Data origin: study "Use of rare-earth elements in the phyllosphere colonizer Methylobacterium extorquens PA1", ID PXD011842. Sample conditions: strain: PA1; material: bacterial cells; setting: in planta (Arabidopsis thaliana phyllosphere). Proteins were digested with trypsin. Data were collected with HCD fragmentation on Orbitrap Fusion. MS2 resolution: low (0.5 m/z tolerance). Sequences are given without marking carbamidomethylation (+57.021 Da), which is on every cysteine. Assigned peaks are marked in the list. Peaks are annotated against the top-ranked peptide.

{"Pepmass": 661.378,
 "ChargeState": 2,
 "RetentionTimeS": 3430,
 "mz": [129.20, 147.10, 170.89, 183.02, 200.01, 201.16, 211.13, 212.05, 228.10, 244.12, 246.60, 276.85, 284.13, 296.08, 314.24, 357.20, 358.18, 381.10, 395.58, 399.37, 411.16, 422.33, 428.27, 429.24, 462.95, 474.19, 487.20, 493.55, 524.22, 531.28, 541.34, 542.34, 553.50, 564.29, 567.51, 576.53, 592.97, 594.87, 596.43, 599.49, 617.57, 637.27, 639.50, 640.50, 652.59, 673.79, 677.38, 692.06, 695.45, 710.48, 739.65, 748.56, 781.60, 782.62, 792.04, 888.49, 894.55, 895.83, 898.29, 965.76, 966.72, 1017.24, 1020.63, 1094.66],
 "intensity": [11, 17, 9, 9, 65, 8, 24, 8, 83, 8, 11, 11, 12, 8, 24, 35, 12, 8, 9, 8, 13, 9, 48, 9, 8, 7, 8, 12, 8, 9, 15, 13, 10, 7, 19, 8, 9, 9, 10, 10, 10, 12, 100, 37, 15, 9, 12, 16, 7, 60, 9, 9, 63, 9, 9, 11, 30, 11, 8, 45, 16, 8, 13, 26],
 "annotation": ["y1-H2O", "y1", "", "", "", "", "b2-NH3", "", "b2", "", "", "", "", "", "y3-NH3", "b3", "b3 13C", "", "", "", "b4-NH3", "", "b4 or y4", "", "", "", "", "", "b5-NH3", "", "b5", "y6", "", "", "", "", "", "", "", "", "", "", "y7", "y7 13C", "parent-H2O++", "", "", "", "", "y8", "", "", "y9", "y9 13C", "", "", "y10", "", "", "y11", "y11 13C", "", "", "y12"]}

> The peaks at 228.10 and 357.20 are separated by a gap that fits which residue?
The distance between the peaks is 129.10, which fits the residue mass of glutamate (E), 129.04.

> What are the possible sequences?
NLEAIAAPGGPLAK
Assignment confidence: 99%

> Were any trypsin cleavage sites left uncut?
None were missed.

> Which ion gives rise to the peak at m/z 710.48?
The ion y8 accounts for m/z 710.48: the last 8 residues (APGGPLAK), charge 1+.

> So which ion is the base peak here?
mz=639.50; ion=y7; description=the last 7 residues (PGGPLAK), charge 1+

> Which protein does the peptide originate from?
4-alpha-glucanotransferase (KEC54_15260, A0AAX3W919), residues 680 to 693 (shared; other genes: 1).